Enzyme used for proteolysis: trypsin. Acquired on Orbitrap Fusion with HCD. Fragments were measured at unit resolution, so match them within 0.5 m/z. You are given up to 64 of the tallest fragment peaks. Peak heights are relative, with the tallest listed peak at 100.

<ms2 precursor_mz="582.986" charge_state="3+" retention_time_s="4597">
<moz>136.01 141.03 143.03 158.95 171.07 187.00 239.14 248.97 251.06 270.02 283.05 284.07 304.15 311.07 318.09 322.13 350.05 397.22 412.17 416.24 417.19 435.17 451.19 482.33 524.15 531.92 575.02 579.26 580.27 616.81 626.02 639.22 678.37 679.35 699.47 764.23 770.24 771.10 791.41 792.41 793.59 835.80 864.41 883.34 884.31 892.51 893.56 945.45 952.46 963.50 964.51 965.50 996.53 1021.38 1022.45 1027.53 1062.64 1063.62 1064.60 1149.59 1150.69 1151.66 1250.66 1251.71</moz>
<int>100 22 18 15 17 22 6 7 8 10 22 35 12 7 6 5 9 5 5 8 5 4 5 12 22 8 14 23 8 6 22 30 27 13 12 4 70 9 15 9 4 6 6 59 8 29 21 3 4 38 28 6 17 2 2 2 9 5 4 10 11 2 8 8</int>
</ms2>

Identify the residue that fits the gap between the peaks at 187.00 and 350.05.
With a residue mass of 163.06, tyrosine (Y) matches the gap of 163.05.

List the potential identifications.
ADYFTSVATIVYLRK
Match confidence: secure, 99%

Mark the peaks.
y3: 416.24
y4: 579.26
y5: 678.37
y6: 791.41
y7: 892.51
y8: 963.50
y8²⁺: 482.33
y9: 1062.64
y9²⁺: 531.92
y10: 1149.59
y11: 1250.66
y11²⁺: 626.02
y12²⁺: 699.47
b2: 187.00
b3: 350.05
y11-H2O²⁺: 616.81
a2: 158.95
imm. Y: 136.01
y4 isotope: 580.27
y5 isotope: 679.35
y6 isotope: 792.41
y7 isotope: 893.56
y8 isotope: 964.51
y9 isotope: 1063.62

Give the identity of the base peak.
The peak at m/z 136.01 is imm. Y: the immonium ion of tyrosine.

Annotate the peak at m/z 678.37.
That's y5 at m/z 678.37, in other words the last 5 residues (VYLRK), charge 1+.

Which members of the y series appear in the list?
y3, y4, y5, y6, y7, y8, y9, y10, y11 and y12.